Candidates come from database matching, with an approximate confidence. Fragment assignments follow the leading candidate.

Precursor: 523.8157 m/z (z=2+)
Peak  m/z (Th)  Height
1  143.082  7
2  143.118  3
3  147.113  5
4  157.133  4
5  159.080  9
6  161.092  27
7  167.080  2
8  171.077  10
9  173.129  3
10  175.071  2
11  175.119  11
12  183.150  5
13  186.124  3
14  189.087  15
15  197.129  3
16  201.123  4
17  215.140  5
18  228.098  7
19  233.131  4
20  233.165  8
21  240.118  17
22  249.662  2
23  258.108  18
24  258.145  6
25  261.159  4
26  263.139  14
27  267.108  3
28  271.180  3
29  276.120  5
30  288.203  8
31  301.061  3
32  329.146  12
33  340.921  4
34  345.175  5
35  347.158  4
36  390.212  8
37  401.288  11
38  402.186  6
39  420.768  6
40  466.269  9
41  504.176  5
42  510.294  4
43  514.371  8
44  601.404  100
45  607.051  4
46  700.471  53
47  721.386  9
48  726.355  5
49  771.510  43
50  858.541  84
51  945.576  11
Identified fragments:
* 601.404 = y5
* 858.541 = y8
* 700.471 = y6
* 771.510 = y7
* 161.092 = a2
* 258.108 = b3-H2O
* 189.087 = b2
* 329.146 = b4-H2O
* 401.288 = y3
* 175.119 = y1
* 945.576 = y9
* 171.077 = b2-H2O
* 514.371 = y4
* 288.203 = y2
* 258.145 = int. SAV
* 420.768 = y8-H2O²⁺
* 345.175 = int. SSAV
* 276.120 = b3
* 201.123 = int. SL
* 347.158 = b4
* 173.129 = int. SL-CO
* 271.180 = y2-NH3
* 175.071 = int. SS
Putative peptide: TSSAVSLILR
ID confidence: 0.99
Formula: C45H83N13O15
Theoretical neutral mass: 1045.6132 Da
Intensity explained: 74%
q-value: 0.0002
Neutral mass: 1045.617 Da
Order not shown by the fragments: none

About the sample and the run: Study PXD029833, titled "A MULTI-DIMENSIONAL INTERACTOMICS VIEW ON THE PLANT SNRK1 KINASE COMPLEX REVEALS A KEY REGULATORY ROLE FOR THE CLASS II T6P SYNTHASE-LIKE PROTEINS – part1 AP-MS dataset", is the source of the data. Sample source (organism): Arabidopsis thaliana. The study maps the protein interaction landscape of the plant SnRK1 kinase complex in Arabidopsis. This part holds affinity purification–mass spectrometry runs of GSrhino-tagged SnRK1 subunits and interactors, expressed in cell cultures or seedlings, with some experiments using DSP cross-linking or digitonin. The proteins underwent trypsin digestion.